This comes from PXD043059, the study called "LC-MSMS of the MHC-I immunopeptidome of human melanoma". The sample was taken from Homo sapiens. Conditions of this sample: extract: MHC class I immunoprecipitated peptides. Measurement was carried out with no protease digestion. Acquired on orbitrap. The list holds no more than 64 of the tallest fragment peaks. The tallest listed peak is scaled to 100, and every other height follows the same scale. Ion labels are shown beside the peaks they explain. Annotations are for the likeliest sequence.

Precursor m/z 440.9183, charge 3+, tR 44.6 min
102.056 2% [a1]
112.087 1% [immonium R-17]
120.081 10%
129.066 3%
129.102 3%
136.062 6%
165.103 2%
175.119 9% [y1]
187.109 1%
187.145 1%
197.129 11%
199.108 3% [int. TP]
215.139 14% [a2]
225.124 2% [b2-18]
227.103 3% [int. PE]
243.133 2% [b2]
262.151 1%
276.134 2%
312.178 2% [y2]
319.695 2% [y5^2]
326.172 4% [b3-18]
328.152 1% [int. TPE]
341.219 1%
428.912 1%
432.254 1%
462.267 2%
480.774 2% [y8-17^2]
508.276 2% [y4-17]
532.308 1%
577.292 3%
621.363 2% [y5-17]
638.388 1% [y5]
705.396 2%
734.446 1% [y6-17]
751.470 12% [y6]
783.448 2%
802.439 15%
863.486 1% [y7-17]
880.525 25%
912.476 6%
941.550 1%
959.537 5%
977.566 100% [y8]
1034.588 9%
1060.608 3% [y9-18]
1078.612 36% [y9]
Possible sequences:
  EITPEIIGRHR | 99%
Modified residues: none
Formula: C57H97N19O17
Error: +1.6 ppm
Share of listed intensity explained: 64%
Backbone bonds with an ion: 6 of 10
Taxon: Homo sapiens
Observed mass: 1319.733 Da